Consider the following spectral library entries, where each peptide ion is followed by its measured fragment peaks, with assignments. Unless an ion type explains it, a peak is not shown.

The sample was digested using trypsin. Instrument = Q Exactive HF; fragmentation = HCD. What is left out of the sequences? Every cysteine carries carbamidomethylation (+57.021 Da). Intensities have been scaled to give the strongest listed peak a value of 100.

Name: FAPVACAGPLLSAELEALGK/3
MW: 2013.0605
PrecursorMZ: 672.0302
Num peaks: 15
159.076 11 int SA
169.133 16 int PV-CO
186.123 9 y2-H2O
197.129 14 int PV
204.135 20 y2
268.165 19 int APV
317.219 21 y3
388.253 39 y4
517.296 22 y5
630.387 42 y6
759.420 16 y7
774.361 24 b8
830.456 21 y8
917.493 100 y9
1030.578 22 y10
Confidence in the match: 99%

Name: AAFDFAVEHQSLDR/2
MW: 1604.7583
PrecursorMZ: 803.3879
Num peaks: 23
120.081 69 imm(F)
143.082 17 b2
175.119 36 y1
201.123 15 int SL
219.113 15 int AF
263.103 27 int FD
334.140 35 int AFD
405.175 40 b4
410.169 14 int FDF
490.263 18 y4
527.768 14 y9(2+)
601.305 34 y10(2+)
618.319 23 y5
623.281 13 b6
658.819 16 b12(2+)
659.319 18 b12(2+) M+1
732.351 20 y12(2+)
755.379 83 y6
884.424 100 y7
983.491 69 y8
1054.529 68 y9
1201.603 40 y10
1316.625 30 b12
Confidence in the match: 99%

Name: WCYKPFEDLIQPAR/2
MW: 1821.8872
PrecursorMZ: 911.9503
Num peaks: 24
136.076 7 imm(Y)
159.092 9 imm(W)
175.119 4 y1
292.165 12 int YK
296.106 6 int CY-CO
319.122 8 a2
324.100 4 int CY
326.182 2 y3-NH3
343.209 8 y3
347.117 24 b2
452.196 2 int CYK
471.267 3 y4
510.181 5 b3
584.348 3 y5
657.367 6 y11(2+)
697.438 14 y6
812.461 6 y7
818.909 2 y13(2+)
819.411 3 y13(2+) M+1
941.513 4 y8
1088.577 5 y9
1185.626 100 y10
1313.726 11 y11
1476.794 11 y12
Confidence in the match: 99%

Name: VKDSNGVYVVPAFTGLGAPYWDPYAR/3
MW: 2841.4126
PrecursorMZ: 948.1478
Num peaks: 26
233.129 12 int PY-CO
261.123 7 int PY
263.139 5 int VY
316.165 5 int PAF
417.212 4 int PAFT
489.248 6 y4-NH3
506.273 100 y4
534.251 14 y8(2+)
562.228 8 int PYWD
584.269 4 b6-NH3
587.319 6 int PAFTGL
601.296 4 b6
621.301 8 y5
700.368 7 b7
807.378 17 y6
863.426 10 b8
962.493 15 b9
970.438 9 y7
1061.564 26 b10
1067.495 90 y8
1138.535 11 y9
1195.553 37 y10
1212.628 5 b12-NH3
1229.664 6 b12
1308.639 4 y11
1365.659 10 y12
Confidence in the match: 99%

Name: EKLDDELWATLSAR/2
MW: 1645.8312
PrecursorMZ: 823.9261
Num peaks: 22
159.092 30 imm(W)
175.119 43 y1
201.122 8 int LS
240.134 99 b2-H2O
258.145 33 b2
333.187 23 y3
353.219 12 b3-H2O
371.228 29 b3
446.271 8 y4
468.245 12 b4-H2O
547.321 30 y5
583.279 8 b5-H2O
601.278 11 b5
618.353 69 y6
712.319 11 b6-H2O
759.401 11 y13(2+)
804.439 98 y7
917.510 53 y8
1046.564 48 y9
1161.594 56 y10
1276.614 77 y11
1389.699 100 y12
Confidence in the match: 99%